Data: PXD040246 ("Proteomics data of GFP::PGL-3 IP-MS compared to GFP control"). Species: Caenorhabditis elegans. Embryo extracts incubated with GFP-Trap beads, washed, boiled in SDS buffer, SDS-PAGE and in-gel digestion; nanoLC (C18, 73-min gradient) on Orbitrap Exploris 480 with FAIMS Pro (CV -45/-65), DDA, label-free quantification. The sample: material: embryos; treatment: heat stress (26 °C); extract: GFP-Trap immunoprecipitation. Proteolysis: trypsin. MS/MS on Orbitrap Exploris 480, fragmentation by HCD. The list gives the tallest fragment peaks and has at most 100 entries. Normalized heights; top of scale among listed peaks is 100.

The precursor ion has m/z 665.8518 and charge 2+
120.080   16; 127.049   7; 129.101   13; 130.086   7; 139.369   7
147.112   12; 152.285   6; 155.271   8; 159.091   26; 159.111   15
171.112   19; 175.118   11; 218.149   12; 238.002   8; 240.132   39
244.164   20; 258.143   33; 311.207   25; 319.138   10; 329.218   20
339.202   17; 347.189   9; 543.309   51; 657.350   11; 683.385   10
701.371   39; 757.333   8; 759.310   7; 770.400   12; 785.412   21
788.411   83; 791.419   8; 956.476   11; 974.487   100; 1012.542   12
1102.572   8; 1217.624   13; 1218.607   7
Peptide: LGSVWSGTPVEAK
Match confidence: 99%
Runners-up: -
Modified residues: none | Formula: C60H95N15O19 | Calculated monoisotopic mass: 1329.6929 Da | Mass error: -2.9 ppm | Explained intensity: 67% | Bond coverage: 10 of 12 | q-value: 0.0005 | Protein match: TRansport of membrane to Cell Surface (trcs-2, Q22047) | Position in protein: 576-588 | Observed mass: 1329.689 Da | Residues whose order the peaks leave open: G7-T8, P9-V10
Peak identities:
* 129.101 = y1-H2O
* 130.086 = y1-NH3
* 147.112 = y1
* 159.091 = imm. W
* 171.112 = b2
* 218.149 = y2
* 240.132 = b3-H2O
* 258.143 = b3
* 339.202 = b4-H2O
* 347.189 = y3
* 543.309 = y5
* 701.371 = y7
* 770.400 = y8-H2O
* 788.411 = y8
* 956.476 = y9-H2O
* 974.487 = y9
* 1217.624 = y12